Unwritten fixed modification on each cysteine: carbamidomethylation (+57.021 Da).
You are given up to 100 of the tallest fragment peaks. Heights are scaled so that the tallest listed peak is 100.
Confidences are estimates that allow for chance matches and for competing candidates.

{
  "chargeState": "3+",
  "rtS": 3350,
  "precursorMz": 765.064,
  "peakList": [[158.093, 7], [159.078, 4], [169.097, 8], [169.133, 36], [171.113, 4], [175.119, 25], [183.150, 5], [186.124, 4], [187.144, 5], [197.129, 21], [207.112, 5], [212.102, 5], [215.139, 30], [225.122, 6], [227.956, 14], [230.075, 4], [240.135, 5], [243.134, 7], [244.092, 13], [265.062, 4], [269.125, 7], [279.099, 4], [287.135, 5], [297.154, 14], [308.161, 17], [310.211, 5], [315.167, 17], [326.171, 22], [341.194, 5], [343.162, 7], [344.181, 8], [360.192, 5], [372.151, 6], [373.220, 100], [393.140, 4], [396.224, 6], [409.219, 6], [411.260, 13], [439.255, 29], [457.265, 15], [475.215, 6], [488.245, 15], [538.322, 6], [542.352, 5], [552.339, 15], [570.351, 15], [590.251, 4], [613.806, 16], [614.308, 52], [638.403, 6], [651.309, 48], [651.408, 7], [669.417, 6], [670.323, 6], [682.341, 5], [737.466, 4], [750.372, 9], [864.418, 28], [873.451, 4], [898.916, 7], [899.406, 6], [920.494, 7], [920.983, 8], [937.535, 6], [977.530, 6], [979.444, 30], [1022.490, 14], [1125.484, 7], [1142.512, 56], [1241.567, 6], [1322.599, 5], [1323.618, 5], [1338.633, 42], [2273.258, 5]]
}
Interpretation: ELTLLVGTQPVYDNVYDPTR
P(correct): 99%
Molecular formula: C103H161N25O34; Theoretical neutral mass: 2292.1638 Da; From protein: Alginate export domain-containing protein (MXAN_0219, Q1DFS2); Residues: 235-254; Species: Myxococcus xanthus; Observed mass: 2292.170 Da; Order not fixed by the main ion series: E1-L2, G7-Q9, P18-T19
Interpreted peaks: 175.119 is y1 | 373.220 is y3 | 488.245 is y4 | 651.309 is y5 | 750.372 is y6 | 864.418 is y7 | 979.444 is y8 | 1142.512 is y9 | 1241.567 is y10 | 1338.633 is y11 | 243.134 is b2 | 344.181 is b3 | 457.265 is b4 | 570.351 is b5 | 669.417 is b6 | 158.093 is y1-NH3 | 1125.484 is y9-NH3 | 225.122 is b2-H2O | 326.171 is b3-H2O | 439.255 is b4-H2O | 552.339 is b5-H2O | 651.408 is b6-H2O | 937.535 is b9-H2O | 215.139 is a2 | 542.352 is a5 | 159.078 is int(GT) | 169.133 is int(PV-CO) | 197.129 is int(PV) | 230.075 is int(DN) | 269.125 is int(GTQ-H2O) | 279.099 is int(YD) | 287.135 is int(GTQ) | 360.192 is int(PVY) | 393.140 is int(YDN) | 475.215 is int(PVYD)

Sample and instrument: Species sampled: Myxococcus xanthus DK 1622. The protein sample was treated with trypsin for digestion. The mass spectrometer used for acquisition was Q Exactive.